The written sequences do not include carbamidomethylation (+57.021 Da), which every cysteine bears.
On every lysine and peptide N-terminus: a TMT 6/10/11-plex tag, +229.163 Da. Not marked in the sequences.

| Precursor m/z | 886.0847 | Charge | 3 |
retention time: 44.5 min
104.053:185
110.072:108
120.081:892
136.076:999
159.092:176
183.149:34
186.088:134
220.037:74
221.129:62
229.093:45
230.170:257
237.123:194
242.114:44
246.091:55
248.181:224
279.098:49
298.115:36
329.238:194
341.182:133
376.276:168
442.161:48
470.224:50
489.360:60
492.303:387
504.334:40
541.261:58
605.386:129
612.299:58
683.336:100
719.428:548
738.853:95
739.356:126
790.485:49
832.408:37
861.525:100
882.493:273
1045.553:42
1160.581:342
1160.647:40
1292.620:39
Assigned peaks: immonium Y at 136.076; immonium F at 120.081; b4 at 719.428; b2 at 492.303; b7 at 1160.581; b5 at 882.493; tag ion at 230.170; y2 at 237.123; b1 at 329.238; immonium M at 104.053; immonium W at 159.092; NA internal at 186.088; b3 at 605.386; MN internal at 246.091; YD internal at 279.098; YYD internal at 442.161; NN internal at 229.093; b6 at 1045.553
Interpretation: VYINYYDMNAANVGWNNSTFA (prob. 0.90)
Modifications: only the fixed ones; Error: +2.1 ppm; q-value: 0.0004; Neutral mass: 2655.232 Da; Residues whose order the peaks leave open: M8-T19, F20-A21

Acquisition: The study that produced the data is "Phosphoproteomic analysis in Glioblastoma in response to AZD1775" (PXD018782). Sample origin: Homo sapiens. The proteins were cleaved with trypsin. Peptide fragmentation: HCD.